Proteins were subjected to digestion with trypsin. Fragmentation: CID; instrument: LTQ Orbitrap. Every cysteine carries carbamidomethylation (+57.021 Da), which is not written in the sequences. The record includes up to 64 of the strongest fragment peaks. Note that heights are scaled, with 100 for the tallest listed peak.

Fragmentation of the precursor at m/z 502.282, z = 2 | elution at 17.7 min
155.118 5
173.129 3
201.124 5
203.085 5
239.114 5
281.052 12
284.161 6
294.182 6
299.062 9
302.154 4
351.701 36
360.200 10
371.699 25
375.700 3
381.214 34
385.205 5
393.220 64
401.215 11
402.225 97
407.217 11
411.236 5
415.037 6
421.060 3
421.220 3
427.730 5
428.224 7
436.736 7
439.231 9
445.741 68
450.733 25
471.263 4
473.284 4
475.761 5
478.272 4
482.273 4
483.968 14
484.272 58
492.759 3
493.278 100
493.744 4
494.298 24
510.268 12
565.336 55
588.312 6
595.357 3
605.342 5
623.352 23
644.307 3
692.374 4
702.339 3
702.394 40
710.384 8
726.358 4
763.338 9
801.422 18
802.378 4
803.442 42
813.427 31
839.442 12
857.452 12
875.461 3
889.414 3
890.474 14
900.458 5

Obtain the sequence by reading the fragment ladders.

A neutral mass of 1002.549 Da follows from the precursor at m/z 502.282 with charge 2+.

For the y series, read from the C-terminus and start from water plus a proton (19.018):
y2 294.182: +275.164 = perhaps F + K (order unknown)
y3 381.214: +87.032 = S
y4 494.298: +113.084 = L/I
y5 565.336: +71.038 = A
y6 702.394: +137.058 = H
y7 803.442: +101.048 = T
y8 890.474: +87.032 = S
Last y -> MH+ (whole peptide): 113.08 = L/I

The b ions, taken from the N-terminus, build up from a proton (1.007):
b2 201.124: +200.117 = perhaps L/I + S, or T + V (order unknown)
b4 439.231: +238.107 = perhaps H + T (order unknown)
b5 510.268: +71.037 = A
b6 623.352: +113.084 = L/I
b7 710.384: +87.032 = S
b8 857.452: +147.068 = F
Between the last b ion and the whole peptide (MH+ - H2O): 128.09 = K

Matched to LSTHAISFK, 1002.550 Da calc. Note that the steps do not separate L from I.

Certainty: 0.99
Fragment annotation: {"173.129": "a2", "201.124": "b2", "239.114": "TH internal", "284.161": "b3-H2O", "294.182": "y2", "351.701": "y6²⁺", "381.214": "y3", "393.220": "y7-H2O²⁺", "402.225": "y7²⁺", "411.236": "a4", "421.220": "b4-H2O", "436.736": "y8-H2O²⁺", "439.231": "b4", "445.741": "y8²⁺", "482.273": "a5", "493.278": "prec-H2O²⁺", "494.298": "y4", "510.268": "b5", "565.336": "y5", "595.357": "a6", "605.342": "b6-H2O", "623.352": "b6", "692.374": "b7-H2O", "702.394": "y6", "710.384": "b7", "803.442": "y7", "839.442": "b8-H2O", "857.452": "b8", "890.474": "y8"}